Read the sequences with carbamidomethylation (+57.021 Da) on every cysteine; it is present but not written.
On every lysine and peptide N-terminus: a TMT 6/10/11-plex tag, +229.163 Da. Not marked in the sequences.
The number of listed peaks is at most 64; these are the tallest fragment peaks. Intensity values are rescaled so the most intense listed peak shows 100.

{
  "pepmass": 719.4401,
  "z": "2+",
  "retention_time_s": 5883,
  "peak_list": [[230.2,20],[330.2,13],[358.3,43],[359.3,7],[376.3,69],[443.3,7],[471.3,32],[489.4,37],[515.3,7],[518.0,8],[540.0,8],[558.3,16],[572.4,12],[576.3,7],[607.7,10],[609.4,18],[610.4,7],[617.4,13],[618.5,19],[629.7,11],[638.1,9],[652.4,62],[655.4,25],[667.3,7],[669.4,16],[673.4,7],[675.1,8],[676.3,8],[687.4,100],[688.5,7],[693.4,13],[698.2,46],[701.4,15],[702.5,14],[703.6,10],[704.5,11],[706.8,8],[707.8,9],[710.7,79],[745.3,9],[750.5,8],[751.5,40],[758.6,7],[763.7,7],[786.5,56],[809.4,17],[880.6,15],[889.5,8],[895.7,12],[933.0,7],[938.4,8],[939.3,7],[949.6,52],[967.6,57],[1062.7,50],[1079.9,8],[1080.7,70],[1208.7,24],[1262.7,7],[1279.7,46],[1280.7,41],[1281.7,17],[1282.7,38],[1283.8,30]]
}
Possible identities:
1. QLSEVYIK (confidence 0.99)
PTMs: only the fixed ones | Chemical formula: C61[13C]8H114N12[15N]2O18 | Species: Homo sapiens | Measured neutral mass: 1436.866 Da | Order taken from the database: none
Peak assignments:
- 330.2: a1
- 358.3: b1
- 376.3: y1
- 443.3: a2
- 471.3: b2
- 489.4: y2
- 558.3: b3
- 652.4: y3
- 669.4: b4-H2O
- 687.4: b4
- 688.5: b4+i
- 710.7: precursor-H2O^2
- 751.5: y4
- 758.6: a5
- 786.5: b5
- 880.6: y5
- 949.6: b6
- 967.6: y6
- 1062.7: b7
- 1080.7: y7

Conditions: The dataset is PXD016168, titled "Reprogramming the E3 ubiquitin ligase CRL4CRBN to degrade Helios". The sample analysed here came from Homo sapiens. Sample conditions: run type: fraction series; strain: Jurkat; material: cells; health: T-cell acute lymphoblastic leukemia cell line; time: 4 hours; tmt channels: vehicle (DMSO) x3, ALV1 1 µM, ALV2 1 µM; fraction: 7. The enzyme used for digestion was trypsin. Mass spectrometer Orbitrap Fusion Lumos, fragmentation CID. Fragment masses are of low resolution, good to about 0.5 m/z.